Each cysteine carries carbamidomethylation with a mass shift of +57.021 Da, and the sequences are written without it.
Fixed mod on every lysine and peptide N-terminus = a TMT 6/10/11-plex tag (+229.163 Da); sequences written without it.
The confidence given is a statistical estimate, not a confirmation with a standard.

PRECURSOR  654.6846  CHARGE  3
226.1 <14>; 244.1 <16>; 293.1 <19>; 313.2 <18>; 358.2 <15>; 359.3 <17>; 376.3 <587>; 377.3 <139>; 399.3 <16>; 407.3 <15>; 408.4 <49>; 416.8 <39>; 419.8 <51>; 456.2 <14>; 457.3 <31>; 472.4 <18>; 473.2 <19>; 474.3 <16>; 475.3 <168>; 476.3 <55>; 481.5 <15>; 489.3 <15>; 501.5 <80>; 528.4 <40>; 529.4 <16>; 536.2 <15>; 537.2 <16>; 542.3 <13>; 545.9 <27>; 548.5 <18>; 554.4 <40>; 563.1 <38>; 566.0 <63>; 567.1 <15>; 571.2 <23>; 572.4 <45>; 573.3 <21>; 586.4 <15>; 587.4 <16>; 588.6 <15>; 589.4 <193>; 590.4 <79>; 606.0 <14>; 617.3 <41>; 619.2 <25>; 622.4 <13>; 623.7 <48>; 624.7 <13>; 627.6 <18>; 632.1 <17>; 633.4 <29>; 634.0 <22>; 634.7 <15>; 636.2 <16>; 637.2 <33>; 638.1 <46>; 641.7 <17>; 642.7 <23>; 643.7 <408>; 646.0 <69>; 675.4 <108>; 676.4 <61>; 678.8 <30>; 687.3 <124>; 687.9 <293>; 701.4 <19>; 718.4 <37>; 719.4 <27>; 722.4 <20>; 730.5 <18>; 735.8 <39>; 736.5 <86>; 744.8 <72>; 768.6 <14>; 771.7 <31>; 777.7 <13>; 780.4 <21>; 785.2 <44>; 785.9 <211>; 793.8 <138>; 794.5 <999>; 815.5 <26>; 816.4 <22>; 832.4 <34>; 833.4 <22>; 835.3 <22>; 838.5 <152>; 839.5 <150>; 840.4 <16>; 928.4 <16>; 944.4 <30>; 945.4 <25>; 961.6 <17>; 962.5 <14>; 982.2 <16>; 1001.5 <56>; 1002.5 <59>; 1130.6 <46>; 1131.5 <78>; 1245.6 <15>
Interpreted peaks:
mz,ion
376.3,y1 +K
475.3,y2 +V
589.4,y3 +N
832.4,y5 +NE
416.8,y5²⁺
457.3,b2 +NI
528.4,b3 +A
675.4,b4 +F
838.5,b5 +Y
1001.5,b6 +Y
501.5,b6²⁺
1130.6,b7 +E
687.3,b9²⁺ +NE
793.8,b11²⁺ +NV
572.4,y3-NH3
815.5,y5-NH3
377.3,y1 M+1
476.3,y2 M+1
529.4,b3 M+1
573.3,y3-NH3 M+1
590.4,y3 M+1
676.4,b4 M+1
833.4,y5 M+1
First choice: NIAFYYENENVK (prob. 0.99)
Chemical formula: C85[13C]8H138N18[15N]2O26
Theoretical neutral mass: 1961.0300 Da
Backbone bonds with an ion: 9 of 11
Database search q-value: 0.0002
From protein: Probable ATP-dependent RNA helicase DDX60 (DDX60, Q8IY21)
Protein positions: 383-394
Residues the ladder does not order: N1-I2, N8-E9

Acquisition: This one is from Homo sapiens. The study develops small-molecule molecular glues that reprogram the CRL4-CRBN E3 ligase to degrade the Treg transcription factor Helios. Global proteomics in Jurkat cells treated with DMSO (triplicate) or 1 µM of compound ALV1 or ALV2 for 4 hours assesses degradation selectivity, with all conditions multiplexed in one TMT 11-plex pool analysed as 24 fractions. Experimental condition: run type: fraction series; strain: Jurkat; material: cells; health: T-cell acute lymphoblastic leukemia cell line; time: 4 hours; tmt channels: vehicle (DMSO) x3, ALV1 1 µM, ALV2 1 µM; fraction: 1. Peptides were produced with trypsin as the protease. MS2 spectra: CID, acquired on Orbitrap Fusion Lumos. Fragment m/z values are accurate only to about 0.5.